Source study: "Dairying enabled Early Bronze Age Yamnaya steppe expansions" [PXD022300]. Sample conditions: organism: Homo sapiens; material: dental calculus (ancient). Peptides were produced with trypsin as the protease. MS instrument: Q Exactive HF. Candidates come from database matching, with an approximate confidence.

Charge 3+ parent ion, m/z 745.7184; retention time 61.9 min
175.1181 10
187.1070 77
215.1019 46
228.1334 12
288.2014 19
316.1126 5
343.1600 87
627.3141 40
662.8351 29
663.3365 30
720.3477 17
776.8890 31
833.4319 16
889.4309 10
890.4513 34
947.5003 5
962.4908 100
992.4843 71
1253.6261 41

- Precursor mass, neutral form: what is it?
  The calculation (m/z − 1.00728) × 3 returns 2234.133 Da.

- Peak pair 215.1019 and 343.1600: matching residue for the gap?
  Subtraction gives 128.0581, which matches the residue mass of glutamine (Q) (128.0586).

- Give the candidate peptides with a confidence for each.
  DVQINLLDAPGHPEYVGELR, probability 0.99

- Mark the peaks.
  y8: 962.4908
b3: 343.1600
a2: 187.1070
b2: 215.1019
y11: 1253.6261
y11++: 627.3141
y16++: 890.4513
y14++: 776.8890
y12++ 13C: 663.3365
y12++: 662.8351
y2: 288.2014
y13++: 720.3477
y15++: 833.4319
VQ internal: 228.1334
y1: 175.1181

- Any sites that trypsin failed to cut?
  None present.

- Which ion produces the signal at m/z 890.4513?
  m/z 890.4513 = y16++; the last 16 residues (NLLDAPGHPEYVGELR), charge 2+.

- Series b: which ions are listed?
  b2 and b3.